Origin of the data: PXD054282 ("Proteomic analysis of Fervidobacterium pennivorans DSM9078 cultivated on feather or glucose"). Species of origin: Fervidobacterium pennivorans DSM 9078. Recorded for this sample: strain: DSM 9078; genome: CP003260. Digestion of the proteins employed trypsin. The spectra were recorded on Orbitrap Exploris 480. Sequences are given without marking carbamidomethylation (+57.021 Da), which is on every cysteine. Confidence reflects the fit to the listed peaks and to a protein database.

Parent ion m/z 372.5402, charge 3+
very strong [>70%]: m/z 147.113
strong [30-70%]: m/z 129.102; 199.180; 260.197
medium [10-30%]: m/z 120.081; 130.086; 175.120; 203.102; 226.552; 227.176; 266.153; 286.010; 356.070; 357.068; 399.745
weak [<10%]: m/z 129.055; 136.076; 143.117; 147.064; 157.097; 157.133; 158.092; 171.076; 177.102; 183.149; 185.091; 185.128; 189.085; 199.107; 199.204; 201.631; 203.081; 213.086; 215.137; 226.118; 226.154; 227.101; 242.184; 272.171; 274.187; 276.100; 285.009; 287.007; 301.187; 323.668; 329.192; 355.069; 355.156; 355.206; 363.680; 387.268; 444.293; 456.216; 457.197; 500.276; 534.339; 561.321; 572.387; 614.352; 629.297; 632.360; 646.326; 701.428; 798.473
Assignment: TTDPEKGVLR [99%]
Theoretical neutral mass: 1114.5982 Da; Error: +0.5 ppm; Intensity explained: 15%; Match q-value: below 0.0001; Measured neutral mass: 1114.599 Da; Termini: one end was not made by the enzyme; Order not shown by the fragments: V8-L9
Fragment annotation:
- 158.092: y1-NH3
- 175.120: y1
- 185.091: b2-H2O
- 203.102: b2
- 387.268: y3
- 399.745: y7++
- 444.293: y4
- 572.387: y5
- 701.428: y6